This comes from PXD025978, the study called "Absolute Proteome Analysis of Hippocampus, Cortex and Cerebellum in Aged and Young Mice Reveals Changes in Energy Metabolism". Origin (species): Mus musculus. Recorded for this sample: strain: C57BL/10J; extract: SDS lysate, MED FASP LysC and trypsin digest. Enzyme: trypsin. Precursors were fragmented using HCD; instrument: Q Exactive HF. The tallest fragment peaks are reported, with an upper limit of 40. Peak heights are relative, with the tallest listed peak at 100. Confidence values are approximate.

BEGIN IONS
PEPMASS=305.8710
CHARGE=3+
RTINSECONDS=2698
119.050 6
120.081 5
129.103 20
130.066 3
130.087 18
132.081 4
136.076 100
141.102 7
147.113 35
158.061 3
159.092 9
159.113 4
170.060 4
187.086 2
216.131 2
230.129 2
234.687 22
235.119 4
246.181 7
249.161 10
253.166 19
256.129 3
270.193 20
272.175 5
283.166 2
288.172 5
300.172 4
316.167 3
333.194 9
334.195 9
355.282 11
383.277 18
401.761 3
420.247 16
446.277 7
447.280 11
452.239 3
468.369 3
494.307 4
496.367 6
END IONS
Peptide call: LRLLSSVK, 99%
Modified residues: none
Theoretical neutral mass: 914.5913 Da
Error: -0.1 ppm
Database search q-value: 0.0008
Protein: Synergin gamma (Synrg, Q5SV85)
Location: 148-155
Protein's organism: Mus musculus
Residues the ladder does not order: none
Peak identities: [(147.113, "y1+ +K"), (246.181, "y2+ +V"), (420.247, "y4+ +SS"), (401.761, "y7++ +RLL"), (270.193, "b2+ +LR"), (383.277, "b3+ +L"), (496.367, "b4+ +L"), (129.103, "y1-H2O+"), (130.087, "y1-NH3+"), (253.166, "b2-NH3+"), (355.282, "a3+"), (468.369, "a4+")]